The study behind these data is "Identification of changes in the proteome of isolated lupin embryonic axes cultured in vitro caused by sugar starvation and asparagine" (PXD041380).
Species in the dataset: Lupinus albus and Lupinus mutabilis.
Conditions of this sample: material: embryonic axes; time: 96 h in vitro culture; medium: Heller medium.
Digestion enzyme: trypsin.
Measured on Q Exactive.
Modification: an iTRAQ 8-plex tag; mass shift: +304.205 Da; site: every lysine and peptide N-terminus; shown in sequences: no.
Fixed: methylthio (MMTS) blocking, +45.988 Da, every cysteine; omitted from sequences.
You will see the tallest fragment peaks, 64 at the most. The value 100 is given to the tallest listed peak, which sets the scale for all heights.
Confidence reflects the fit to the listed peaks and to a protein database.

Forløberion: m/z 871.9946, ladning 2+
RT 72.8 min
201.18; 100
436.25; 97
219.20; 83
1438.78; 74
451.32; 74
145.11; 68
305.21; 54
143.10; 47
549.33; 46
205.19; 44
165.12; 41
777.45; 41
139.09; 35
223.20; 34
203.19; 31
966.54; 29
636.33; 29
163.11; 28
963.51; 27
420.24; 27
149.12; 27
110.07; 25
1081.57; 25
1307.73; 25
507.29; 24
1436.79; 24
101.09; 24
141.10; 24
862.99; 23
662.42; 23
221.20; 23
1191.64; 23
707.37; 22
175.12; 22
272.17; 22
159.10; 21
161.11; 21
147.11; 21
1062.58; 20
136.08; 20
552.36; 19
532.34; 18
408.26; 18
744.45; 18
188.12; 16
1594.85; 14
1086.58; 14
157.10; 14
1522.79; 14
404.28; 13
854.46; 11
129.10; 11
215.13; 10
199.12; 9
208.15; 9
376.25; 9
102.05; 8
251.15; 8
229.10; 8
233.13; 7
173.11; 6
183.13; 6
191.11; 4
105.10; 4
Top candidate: MLIDGEVETK, 99%
PTMs: only the fixed ones
Molecular formula: C62[13C]14H131N17[15N]2O24S
Precursor mass error: +0.1 ppm
Share of listed intensity explained: 31%
Backbone bonds with an ion: 8 of 9
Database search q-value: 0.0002
Precursor neutral mass: 1741.975 Da
Residues the ladder does not order: G5-E6
Explained peaks: 305.21 = cleaved tag, 408.26 = a1, 436.25 = b1, 451.32 = y1, 549.33 = b2, 552.36 = y2, 662.42 = b3, 777.45 = b4, 862.99 = p-H2O^2, 963.51 = b6, 966.54 = y6, 1062.58 = b7, 1081.57 = y7, 1191.64 = b8, 1307.73 = y9